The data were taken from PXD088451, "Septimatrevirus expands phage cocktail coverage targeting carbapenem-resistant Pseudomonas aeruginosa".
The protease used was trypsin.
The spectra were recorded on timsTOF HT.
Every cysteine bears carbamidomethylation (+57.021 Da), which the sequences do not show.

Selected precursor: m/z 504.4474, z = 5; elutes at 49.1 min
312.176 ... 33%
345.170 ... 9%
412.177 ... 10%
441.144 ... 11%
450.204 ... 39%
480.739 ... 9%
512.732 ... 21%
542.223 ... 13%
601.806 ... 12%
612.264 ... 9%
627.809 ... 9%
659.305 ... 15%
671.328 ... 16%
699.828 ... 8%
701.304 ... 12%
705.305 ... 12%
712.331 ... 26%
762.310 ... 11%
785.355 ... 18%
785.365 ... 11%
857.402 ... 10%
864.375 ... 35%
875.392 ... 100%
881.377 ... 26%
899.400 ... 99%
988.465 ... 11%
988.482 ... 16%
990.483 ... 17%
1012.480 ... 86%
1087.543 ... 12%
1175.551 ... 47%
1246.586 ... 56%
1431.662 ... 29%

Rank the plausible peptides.
1) YLTHSSEGIVNAAYLNDKDDHR	firm, 99%

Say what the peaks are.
[(312.176, "y2"), (345.170, "b6^2"), (450.204, "y7^2"), (542.223, "y4"), (627.809, "b12-18^2"), (659.305, "y11^2"), (785.355, "y6"), (875.392, "b8"), (881.377, "y7-18"), (899.400, "y7"), (988.465, "b9"), (1012.480, "y8"), (1087.543, "b10"), (1175.551, "y9"), (1246.586, "y10"), (1431.662, "y12")]

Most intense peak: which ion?
The ion at m/z 875.392 is b8, corresponding to the first 8 residues (YLTHSSEG), charge 1+.